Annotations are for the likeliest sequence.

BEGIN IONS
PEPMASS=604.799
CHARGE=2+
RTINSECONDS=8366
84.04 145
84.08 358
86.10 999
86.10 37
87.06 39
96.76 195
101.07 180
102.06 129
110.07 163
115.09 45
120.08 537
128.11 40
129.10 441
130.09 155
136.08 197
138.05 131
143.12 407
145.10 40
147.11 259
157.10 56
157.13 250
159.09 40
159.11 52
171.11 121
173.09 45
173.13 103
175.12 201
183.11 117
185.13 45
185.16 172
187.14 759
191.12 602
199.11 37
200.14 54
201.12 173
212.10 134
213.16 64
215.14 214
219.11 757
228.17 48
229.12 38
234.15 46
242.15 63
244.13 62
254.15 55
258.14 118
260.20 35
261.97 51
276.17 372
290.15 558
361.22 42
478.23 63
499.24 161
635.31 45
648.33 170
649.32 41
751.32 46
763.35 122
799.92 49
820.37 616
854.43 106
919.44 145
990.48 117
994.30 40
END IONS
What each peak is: [(175.12, "y1+"), (276.17, "y2+"), (478.23, "y4+"), (648.33, "y6+"), (763.35, "y7+"), (820.37, "y8+"), (919.44, "y9+"), (990.48, "y10+"), (219.11, "b2+"), (290.15, "b3+"), (191.12, "a2+"), (129.10, "internal VG-CO"), (143.12, "internal AV-CO"), (157.10, "internal VG"), (171.11, "internal AV"), (173.13, "internal LS-CO"), (183.11, "internal LS-H2O"), (201.12, "internal LS"), (258.14, "internal GLS"), (86.10, "immonium L/I"), (120.08, "immonium F")]
Putative peptide: AFAVGN(deam)GLSDTR (confidence 99%)
Modifications: deamidation on N6 | Molecular formula: C51H81N15O19 | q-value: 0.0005

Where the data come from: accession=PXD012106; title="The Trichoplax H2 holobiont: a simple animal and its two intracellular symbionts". This sample is of Trichoplax sp. H2 origin. The sample: material: whole animals. Proteolysis was carried out with trypsin. Spectra were recorded on Q Exactive using HCD fragmentation.